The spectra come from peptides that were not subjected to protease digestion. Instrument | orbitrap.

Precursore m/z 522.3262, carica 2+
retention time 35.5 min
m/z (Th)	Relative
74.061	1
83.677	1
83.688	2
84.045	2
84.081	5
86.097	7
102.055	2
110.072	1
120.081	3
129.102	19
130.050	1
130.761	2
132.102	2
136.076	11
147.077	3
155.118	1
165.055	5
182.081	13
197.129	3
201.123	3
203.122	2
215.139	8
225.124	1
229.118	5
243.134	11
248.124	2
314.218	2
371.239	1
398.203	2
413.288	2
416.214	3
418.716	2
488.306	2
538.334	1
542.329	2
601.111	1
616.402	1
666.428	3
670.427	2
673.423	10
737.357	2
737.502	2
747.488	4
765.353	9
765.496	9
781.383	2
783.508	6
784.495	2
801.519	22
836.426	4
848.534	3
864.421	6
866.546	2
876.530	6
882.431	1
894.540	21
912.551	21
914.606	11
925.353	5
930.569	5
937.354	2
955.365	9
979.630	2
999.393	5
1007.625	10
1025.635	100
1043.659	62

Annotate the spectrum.
y1 at 132.10, y4 at 488.31, y5 at 616.40, y6 at 673.42, y7 at 801.52, y8 at 914.61, b2 at 243.13, b7 at 783.51, b8 at 912.55, y7-17 at 784.50, b2-18 at 225.12, b5-18 at 538.33, b6-18 at 666.43, b7-18 at 765.50, b8-18 at 894.54, a1 at 102.06, a2 at 215.14, int(KGK) at 314.22, int(GKKV) at 413.29, imm. E-18 at 84.05, imm. K-17 at 84.08, imm. L/I at 86.10

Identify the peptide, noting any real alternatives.
#1 ELKGKKVEL - 0.99

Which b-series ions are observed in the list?
b2, b7 and b8.

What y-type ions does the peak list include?
y1, y4, y5, y6, y7 and y8.